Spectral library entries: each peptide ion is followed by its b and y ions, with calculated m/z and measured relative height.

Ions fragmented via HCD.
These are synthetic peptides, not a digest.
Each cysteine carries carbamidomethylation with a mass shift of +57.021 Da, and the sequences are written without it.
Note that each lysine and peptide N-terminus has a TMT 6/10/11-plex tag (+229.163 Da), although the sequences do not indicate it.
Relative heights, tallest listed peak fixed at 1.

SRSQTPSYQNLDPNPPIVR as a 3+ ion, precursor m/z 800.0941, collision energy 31
- 175.119,0.05 y_1
- 291.192,0.03 y_5^2
- 396.740,0.03 y_7^2
- 487.267,0.03 b_7^2
- 568.799,0.05 b_8^2
- 581.377,0.13 y_5
- 632.828,0.15 b_9^2
- 689.849,0.23 b_10^2
- 746.391,0.10 b_11^2
- 789.442,0.03 b_5
- 792.473,0.87 y_7
- 803.905,1.00 b_12^2
- 907.500,0.08 y_8
- 909.453,0.08 b_14^2
- 1020.584,0.03 y_9
- 1134.627,0.05 y_10
- 1606.802,0.03 b_12

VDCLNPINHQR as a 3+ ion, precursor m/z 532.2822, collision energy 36
- 175.119,0.12 y_1
- 220.622,0.02 y_3^2
- 277.643,0.03 y_4^2
- 303.178,0.07 y_2
- 329.239,0.06 b_1
- 334.185,0.02 y_5^2
- 382.712,0.23 y_6^2
- 440.236,0.12 y_3
- 444.266,0.37 b_2
- 554.279,0.65 y_4
- 576.291,0.18 y_9^2
- 604.296,1.00 b_3
- 667.363,0.21 y_5
- 717.380,0.37 b_4
- 764.416,0.77 y_6
- 831.423,0.46 b_5
- 878.459,0.11 y_7

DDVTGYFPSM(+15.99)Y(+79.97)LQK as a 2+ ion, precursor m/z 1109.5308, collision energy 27
- 345.197,0.22 b_1
- 376.276,0.35 y_1
- 460.224,0.50 b_2
- 504.334,0.13 y_2
- 559.292,0.29 b_3
- 596.288,0.04 y_7^2
- 617.418,0.06 y_3
- 660.340,0.27 b_4
- 669.822,0.02 y_8^2
- 717.362,0.15 b_5
- 860.448,0.06 y_4
- 880.425,0.56 b_6
- 1007.483,0.03 y_5
- 1027.493,1.00 b_7
- 1094.516,0.10 y_6
- 1124.546,0.04 b_8
- 1191.568,0.67 y_7
- 1211.578,0.03 b_9
- 1338.637,0.21 y_8
- 1358.614,0.02 b_10
- 1501.700,0.04 y_9
- 1558.721,0.08 y_10
- 1659.769,0.09 y_11
- 1714.727,0.03 b_12
- 1842.786,0.06 b_13
- 1873.865,0.05 y_13

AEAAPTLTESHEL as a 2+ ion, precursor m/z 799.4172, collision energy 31
- 261.145,0.02 y_2
- 301.207,0.05 b_1
- 398.203,0.38 y_3
- 430.250,0.14 b_2
- 485.235,0.24 y_4
- 501.287,0.16 b_3
- 572.324,0.56 b_4
- 614.278,0.06 y_5
- 669.349,0.39 b_11^2
- 715.326,0.08 y_6
- 733.870,1.00 b_12^2
- 770.425,0.21 b_6
- 828.410,0.03 y_7
- 883.509,0.26 b_7
- 984.556,0.15 b_8
- 1026.510,0.08 y_9
- 1097.547,0.02 y_10
- 1113.599,0.29 b_9
- 1168.584,0.02 y_11
- 1200.631,0.46 b_10
- 1297.627,0.03 y_12

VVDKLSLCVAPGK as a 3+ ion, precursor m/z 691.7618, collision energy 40
- 265.679,0.08 y_3^2
- 329.239,0.21 b_1
- 376.276,0.20 y_1
- 428.307,0.09 b_2
- 433.297,0.14 y_2
- 450.800,0.10 b_4^2
- 507.342,0.15 b_5^2
- 530.350,1.00 y_3
- 543.334,0.33 b_3
- 550.858,0.25 b_6^2
- 601.387,0.40 y_4
- 607.400,0.16 b_7^2
- 687.415,0.51 b_8^2
- 700.456,0.09 y_5
- 736.949,0.13 b_9^2
- 765.976,0.08 y_10^2
- 772.468,0.11 b_10^2
- 823.489,0.03 y_11^2
- 860.486,0.12 y_6
- 873.023,0.05 y_12^2
- 900.592,0.03 b_4
- 973.570,0.04 y_7
- 1013.676,0.03 b_5
- 1060.602,0.10 y_8
- 1100.708,0.03 b_6
- 1173.686,0.04 y_9
- 1213.792,0.04 b_7
- 1373.823,0.06 b_8
- 1543.928,0.03 b_10

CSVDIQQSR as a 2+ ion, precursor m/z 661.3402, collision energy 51
- 175.119,0.37 y_1
- 262.151,0.10 y_2
- 390.210,0.34 y_3
- 477.233,0.32 b_2
- 518.268,0.05 y_4
- 576.301,0.14 b_3
- 631.352,0.28 y_5
- 691.328,1.00 b_4
- 746.379,0.02 y_6
- 804.412,0.04 b_5
- 932.480,0.03 y_8

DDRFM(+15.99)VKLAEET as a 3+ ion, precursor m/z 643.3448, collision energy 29
- 120.066,0.23 y_1
- 249.108,0.08 y_2
- 308.666,0.34 b_3^2
- 345.197,1.00 b_1
- 378.151,0.05 y_3
- 382.200,0.08 b_4^2
- 455.718,0.06 b_5^2
- 460.224,0.37 b_2
- 734.905,0.24 y_10^2
- 792.419,0.56 y_11^2
- 840.463,0.08 b_10^2
- 919.530,0.10 y_6